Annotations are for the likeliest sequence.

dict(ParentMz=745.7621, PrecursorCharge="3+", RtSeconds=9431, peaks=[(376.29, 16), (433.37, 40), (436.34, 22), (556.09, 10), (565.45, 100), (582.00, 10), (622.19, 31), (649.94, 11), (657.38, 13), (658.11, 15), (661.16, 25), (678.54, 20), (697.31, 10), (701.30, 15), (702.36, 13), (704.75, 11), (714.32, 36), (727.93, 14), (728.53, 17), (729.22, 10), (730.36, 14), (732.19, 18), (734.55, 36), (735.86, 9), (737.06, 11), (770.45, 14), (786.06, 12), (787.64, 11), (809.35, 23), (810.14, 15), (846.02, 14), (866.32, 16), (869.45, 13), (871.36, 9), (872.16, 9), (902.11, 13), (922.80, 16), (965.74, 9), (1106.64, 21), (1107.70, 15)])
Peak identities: {"y1": 376.29, "y2": 433.37, "y6": 871.36, "y6 2+": 436.34, "y10 2+": 565.45, "y11 2+": 622.19, "y12 2+": 657.38, "y13 2+": 714.32, "y14 2+": 770.45, "b7": 809.35, "b10": 1106.64, "b18 2+": 902.11, "b10 iso1": 1107.70}
Likeliest peptide: ALNPNWILAIGGGSPIDLGK(tmt)
Confidence in the match: high, 90%
Modifications: a TMT 6/10/11-plex tag on K20
Formula: C100[13C]4H168N25[15N]O28
Share of listed intensity explained: 48%
Protein: Long-chain primary alcohol dehydrogenase AdhA (PAPYR_3614, A0ABQ8UM26)
Species: Paratrimastix pyriformis
Precursor neutral mass: 2234.264 Da
Residues whose order the peaks leave open: A1-W6, G11-S14, P15-L18

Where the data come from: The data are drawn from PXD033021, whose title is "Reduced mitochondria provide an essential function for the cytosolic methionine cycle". The specimen is from Paratrimastix pyriformis. Sample details: material: cells; tmt channels: differential centrifugation subcellular fractions (LOPIT). For digestion, trypsin was used. Fragment spectra were generated by CID and measured on Orbitrap Fusion. Fragment masses are of low resolution, good to about 0.5 m/z.